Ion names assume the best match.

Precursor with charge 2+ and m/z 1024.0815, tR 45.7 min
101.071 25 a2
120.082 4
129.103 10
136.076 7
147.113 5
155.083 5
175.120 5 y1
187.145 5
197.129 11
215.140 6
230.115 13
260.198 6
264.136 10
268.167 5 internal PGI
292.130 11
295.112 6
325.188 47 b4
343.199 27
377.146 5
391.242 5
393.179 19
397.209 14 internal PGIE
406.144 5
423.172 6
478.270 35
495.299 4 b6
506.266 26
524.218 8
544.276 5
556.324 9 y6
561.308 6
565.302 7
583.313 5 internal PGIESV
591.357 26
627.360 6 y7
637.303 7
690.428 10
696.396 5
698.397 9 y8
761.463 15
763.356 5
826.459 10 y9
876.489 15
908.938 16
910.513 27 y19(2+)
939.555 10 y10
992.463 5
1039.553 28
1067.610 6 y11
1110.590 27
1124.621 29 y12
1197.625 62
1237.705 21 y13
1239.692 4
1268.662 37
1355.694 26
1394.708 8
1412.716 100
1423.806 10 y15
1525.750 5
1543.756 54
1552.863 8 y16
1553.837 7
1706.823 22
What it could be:
1) AGVPGIESVLGQLQAAGGPGLR	good
Mods: none | Formula: C89H151N27O28 | Calculated mass: 2046.1222 Da | Backbone bonds with an ion: 13 of 21 | From protein: Methyl-accepting chemotaxis protein (DVU_0591, Q72EI7) | Protein's organism: Nitratidesulfovibrio vulgaris | Precursor neutral mass: 2046.148 Da
Probable co-eluting peptide: ITQYMGSASAYDAVLSMIK (2+), giving 147.113 y1, 215.140 b2, 260.198 y2, 343.199 b3, 391.242 y3, 478.270 y4, 506.266 b4, 591.357 y5, 637.303 b5, 690.428 y6, 761.463 y7, 876.489 y8, 1039.553 y9, 1110.590 y10, 1197.625 y11, 1268.662 y12, 1355.694 y13, 1412.716 y14, 1543.756 y15, 1706.823 y16

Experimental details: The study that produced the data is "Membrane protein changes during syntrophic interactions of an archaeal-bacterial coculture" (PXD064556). The study's record names Nitratidesulfovibrio vulgaris str. Hildenborough and Methanococcus maripaludis S2. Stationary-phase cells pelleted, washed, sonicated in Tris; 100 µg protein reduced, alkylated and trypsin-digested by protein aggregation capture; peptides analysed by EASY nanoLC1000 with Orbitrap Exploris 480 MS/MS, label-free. Sample conditions: material: whole cells; medium: CCMA medium, anaerobic, 37 °C; time: stationary phase. The enzyme used for digestion was trypsin. Spectra were acquired by HCD fragmentation; the instrument was Orbitrap Exploris 480.